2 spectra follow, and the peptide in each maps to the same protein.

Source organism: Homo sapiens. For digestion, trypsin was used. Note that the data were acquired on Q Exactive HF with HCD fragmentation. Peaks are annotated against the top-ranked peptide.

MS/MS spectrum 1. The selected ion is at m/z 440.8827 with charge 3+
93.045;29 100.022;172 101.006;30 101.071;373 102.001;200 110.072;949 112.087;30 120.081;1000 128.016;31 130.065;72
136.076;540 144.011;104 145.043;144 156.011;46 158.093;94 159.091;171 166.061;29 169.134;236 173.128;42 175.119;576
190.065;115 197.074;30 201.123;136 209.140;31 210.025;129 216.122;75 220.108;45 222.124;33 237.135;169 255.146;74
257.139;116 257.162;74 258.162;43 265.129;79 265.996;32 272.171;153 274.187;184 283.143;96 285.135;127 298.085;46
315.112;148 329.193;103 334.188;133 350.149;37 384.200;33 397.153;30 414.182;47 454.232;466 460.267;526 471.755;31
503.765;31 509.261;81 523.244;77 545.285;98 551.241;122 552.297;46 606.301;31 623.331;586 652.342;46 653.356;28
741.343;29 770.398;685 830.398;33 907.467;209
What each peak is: 175.12 [y1 +R], 274.19 [y2 +V], 460.27 [y3 +W], 623.33 [y4 +Y], 770.40 [y5 +F], 907.47 [y6 +H], 454.23 [y6 2+], 503.77 [y7 2+ +V], 552.30 [y8 2+ +P], 315.11 [b2 +[Carbamidomethyl]-C[Carbamidomethyl]P], 414.18 [b3 +V], 551.24 [b4 +H], 158.09 [y1-NH3], 257.16 [y2-NH3], 222.12 [y3-NH3 2+], 606.30 [y4-NH3], 190.07 [a1], 523.24 [a4], 209.14 [int(VH-CO)], 237.14 [int(VH)], 257.14 [int(HF-CO)], 285.14 [int(HF)], 334.19 [int(PVH)], 350.15 [int(YW)], 830.40 [int(PVHFYW)], 110.07 [imm. H], 112.09 [imm. R-NH3], 120.08 [imm. F], 136.08 [imm. Y], 159.09 [imm. W]
Rank 1: [Carbamidomethyl]-C[Carbamidomethyl]PVHFYWVR, 0.85

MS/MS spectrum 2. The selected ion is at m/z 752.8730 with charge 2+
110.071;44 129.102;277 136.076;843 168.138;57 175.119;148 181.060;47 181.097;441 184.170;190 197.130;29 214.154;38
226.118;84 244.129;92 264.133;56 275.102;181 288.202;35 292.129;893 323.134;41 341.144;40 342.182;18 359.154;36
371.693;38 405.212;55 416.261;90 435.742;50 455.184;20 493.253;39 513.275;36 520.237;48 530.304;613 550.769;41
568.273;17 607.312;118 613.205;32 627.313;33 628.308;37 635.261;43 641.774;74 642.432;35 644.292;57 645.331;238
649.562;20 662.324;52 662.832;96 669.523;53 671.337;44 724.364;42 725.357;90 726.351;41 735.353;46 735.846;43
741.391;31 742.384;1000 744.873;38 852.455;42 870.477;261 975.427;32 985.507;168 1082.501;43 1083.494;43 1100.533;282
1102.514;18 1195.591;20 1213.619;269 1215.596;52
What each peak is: 175.12 [y1 +R], 288.20 [y2 +I], 416.26 [y3 +Q], 530.30 [y4 +N], 645.33 [y5 +N[Deamidated]], 742.38 [y6 +P], 371.69 [y6 2+], 870.48 [y7 +K], 435.74 [y7 2+], 985.51 [y8 +D], 493.25 [y8 2+], 1100.53 [y9 +D], 550.77 [y9 2+], 1213.62 [y10 +I], 607.31 [y10 2+], 671.34 [y11 2+ +Q], 292.13 [b2 +YQ], 405.21 [b3 +I], 520.24 [b4 +D], 635.26 [b5 +D], 975.43 [b8 +KPN[Deamidated]], 513.28 [y4-NH3], 628.31 [y5-NH3], 725.36 [y6-NH3], 1083.49 [y9-NH3], 1195.59 [y10-H2O], 662.83 [y11-NH3 2+], 275.10 [b2-NH3], 264.13 [a2], 244.13 [int(DK)], 359.15 [int(DDK)], 568.27 [int(PN[Deamidated]NQI)], 136.08 [imm. Y]
Rank 1: YQIDDKPN[Deamidated]NQIR, 0.99

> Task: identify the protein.
Large ribosomal subunit protein mL65 (MRPS30, Q9NP92).

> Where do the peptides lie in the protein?
CPVHFYWVR (204-212), YQIDDKPNNQIR (231-242).

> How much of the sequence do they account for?
5%, that is 21 of 439 residues.